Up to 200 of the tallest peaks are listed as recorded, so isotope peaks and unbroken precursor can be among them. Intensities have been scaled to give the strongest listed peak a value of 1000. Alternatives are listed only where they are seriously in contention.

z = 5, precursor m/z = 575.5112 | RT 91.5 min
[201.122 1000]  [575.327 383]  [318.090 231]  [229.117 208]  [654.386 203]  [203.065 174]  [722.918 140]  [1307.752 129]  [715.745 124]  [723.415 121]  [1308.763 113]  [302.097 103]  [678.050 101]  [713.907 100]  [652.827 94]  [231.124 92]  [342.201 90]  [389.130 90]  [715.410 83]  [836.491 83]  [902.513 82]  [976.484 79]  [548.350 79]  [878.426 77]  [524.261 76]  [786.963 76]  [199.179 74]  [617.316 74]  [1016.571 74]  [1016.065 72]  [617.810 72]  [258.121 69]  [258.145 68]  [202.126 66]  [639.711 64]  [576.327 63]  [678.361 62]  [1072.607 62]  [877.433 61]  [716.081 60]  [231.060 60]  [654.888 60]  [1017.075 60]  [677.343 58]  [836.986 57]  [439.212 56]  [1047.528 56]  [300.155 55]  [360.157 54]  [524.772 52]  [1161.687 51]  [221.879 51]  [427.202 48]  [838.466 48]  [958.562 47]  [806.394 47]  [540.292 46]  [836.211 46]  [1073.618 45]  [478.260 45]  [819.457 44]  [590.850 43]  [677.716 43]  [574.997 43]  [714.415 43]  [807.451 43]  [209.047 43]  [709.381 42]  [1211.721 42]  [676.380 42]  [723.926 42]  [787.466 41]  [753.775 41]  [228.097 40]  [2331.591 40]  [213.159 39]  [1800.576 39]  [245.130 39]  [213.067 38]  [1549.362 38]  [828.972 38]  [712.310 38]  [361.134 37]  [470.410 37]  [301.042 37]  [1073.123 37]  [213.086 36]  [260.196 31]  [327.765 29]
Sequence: DLSDDALLDLMVKHPDLIQRPIVEK
Reliability: very likely, 90%
Runners-up: none found
Modified residues: none
Precursor error: -6.0 ppm
Bonds covered: 9 of 24
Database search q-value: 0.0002
Taxon: Nitrospira moscoviensis
Precursor neutral mass: 2872.520 Da
Order not shown by the fragments: D1-L2, S3-L7, L10-M11, P15-D16, L17-K25
Peak annotations: 548.350 [y9++]; 1307.752 [y11]; 654.386 [y11++]; 722.918 [y12++]; 786.963 [y13++]; 836.491 [y14++]; 958.562 [y16++]; 1016.065 [y17++]; 677.716 [y17+++]; 1072.607 [y18++]; 715.410 [y18+++]; 229.117 [b2]; 258.145 [y2-H2O]; 713.907 [y12-H2O++]; 712.310 [b7-H2O]; 201.122 [a2]; 203.065 [internal SD]; 213.086 [internal PD]; 213.159 [internal IV]; 231.060 [internal DD]; 245.130 [internal LM]; 300.155 [internal DAL]; 302.097 [internal DDA]; 318.090 [internal SDD]; 342.201 [internal LLD]; 360.157 [internal DLM]; 389.130 [internal SDDA]; 723.415 [internal PDLIQR]; 202.126 [a2 M+1]; 654.888 [y11++ M+1]; 678.050 [y17+++ M+1]; 715.745 [y18+++ M+1]; 716.081 [y18+++ M+2]; 787.466 [y13++ M+1]; 836.986 [y14++ M+1]; 1016.571 [y17++ M+1]; 1017.075 [y17++ M+2]; 1308.763 [y11 M+1]

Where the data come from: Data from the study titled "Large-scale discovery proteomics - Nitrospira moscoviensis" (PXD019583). The sample originates from Nitrospira moscoviensis. Conditions of this sample: run type: fraction series; strain: M-1; genome: NZ_CP011801.1; material: cells; medium: NOB mineral salts medium with nitrite; setting: membrane bioreactor, steady state; extract: soluble protein fraction, high pH reversed-phase fractionated; fraction: high pH fraction 6. Proteins were digested with trypsin. Data were collected on Q Exactive.